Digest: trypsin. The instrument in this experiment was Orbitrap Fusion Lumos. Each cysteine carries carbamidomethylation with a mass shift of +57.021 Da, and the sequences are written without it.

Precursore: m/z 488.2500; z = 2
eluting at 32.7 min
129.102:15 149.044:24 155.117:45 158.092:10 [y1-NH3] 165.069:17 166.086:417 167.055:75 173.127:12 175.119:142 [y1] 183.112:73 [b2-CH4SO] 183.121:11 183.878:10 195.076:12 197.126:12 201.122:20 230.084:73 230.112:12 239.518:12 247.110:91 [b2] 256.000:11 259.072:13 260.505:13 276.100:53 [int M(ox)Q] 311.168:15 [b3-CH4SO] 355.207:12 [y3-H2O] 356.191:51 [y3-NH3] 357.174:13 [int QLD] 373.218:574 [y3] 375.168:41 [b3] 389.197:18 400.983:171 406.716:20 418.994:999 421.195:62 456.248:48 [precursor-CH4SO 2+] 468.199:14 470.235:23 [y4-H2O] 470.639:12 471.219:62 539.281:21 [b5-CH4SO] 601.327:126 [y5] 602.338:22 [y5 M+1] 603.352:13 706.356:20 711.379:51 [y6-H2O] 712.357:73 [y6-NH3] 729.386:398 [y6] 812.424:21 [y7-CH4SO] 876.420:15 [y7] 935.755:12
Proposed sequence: VM(ox)QLDPTR (confidence 0.99)
PTMs: oxidation on M2 | Calculated mass: 974.4855 Da | Bonds covered: 5 of 7